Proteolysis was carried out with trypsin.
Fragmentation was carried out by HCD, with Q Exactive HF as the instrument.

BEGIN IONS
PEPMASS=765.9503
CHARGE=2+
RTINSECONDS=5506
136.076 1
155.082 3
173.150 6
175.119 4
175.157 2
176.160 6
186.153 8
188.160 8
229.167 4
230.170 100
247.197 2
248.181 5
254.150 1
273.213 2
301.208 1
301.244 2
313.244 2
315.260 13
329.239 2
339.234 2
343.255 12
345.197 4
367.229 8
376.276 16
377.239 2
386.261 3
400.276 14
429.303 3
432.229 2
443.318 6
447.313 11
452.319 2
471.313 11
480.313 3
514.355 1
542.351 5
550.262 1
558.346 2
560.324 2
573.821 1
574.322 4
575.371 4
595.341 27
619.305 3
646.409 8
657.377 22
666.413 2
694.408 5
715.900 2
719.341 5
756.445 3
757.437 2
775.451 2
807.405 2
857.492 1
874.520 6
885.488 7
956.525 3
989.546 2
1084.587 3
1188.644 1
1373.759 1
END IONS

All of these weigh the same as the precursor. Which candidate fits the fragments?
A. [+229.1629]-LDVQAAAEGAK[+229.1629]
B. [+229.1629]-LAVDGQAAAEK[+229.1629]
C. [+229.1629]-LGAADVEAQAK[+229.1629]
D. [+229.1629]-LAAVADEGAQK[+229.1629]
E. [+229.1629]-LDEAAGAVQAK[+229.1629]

[+229.1629]-LGAADVEAQAK[+229.1629], listed as C.

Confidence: 0.99
Peaks accounted for:
y1: 376.276
y2: 447.313
y3: 575.371
y4: 646.409
y5: 775.451
y6: 874.520
y7: 989.546
y10: 1188.644
b1: 343.255
b2: 400.276
b3: 471.313
b4: 542.351
b5: 657.377
b6: 756.445
b7: 885.488
b8: 956.525
b9: 1084.587
y2-H2O: 429.303
y3-NH3: 558.346
y6-NH3: 857.492
a1: 315.260
a3: 443.318
a4: 514.355
p-NH3++: 757.437
whole tag: 230.170